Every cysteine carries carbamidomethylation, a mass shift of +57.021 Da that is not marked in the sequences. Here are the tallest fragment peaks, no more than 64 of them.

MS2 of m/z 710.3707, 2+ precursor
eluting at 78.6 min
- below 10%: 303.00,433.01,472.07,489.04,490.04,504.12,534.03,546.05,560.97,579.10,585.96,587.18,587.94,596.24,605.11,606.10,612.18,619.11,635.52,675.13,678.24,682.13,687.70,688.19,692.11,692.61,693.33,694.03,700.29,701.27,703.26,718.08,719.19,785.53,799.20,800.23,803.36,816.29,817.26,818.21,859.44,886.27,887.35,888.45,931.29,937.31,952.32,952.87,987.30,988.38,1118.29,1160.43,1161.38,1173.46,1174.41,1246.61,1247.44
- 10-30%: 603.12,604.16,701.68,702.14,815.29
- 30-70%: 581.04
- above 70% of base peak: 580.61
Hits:
1) FVDATALVNWQR | 0.99
Modified residues: none
Molecular formula: C65H98N18O18
Mass error: -2.7 ppm
Explained intensity: 34%
Cleavages seen: 8 of 11
Measured neutral mass: 1418.727 Da
Residues whose order the peaks leave open: F1-V2, D3-A4, Q11-R12
Identified fragments:
303.00,y2+
433.01,b4+
472.07,y3-NH3+
489.04,y3+
490.04,y3+ isotope
534.03,b5+
603.12,y4+
604.16,y4+ isotope
605.11,b6+
702.14,y5+
703.26,y5+ isotope
799.20,b8-H2O+
815.29,y6+
817.26,b8+
818.21,b8+ isotope
886.27,y7+
931.29,b9+
987.30,y8+
988.38,y8+ isotope
1173.46,y10+

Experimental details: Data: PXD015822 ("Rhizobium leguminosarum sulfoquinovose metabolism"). The biological source of the sample is Rhizobium cf. leguminosarum. Conditions of this sample: material: whole cell lysate; treatment: sulfoquinovose. Digest: trypsin. Instrument: LTQ Orbitrap Elite; fragmentation: CID. Fragment tolerance: 0.5 m/z.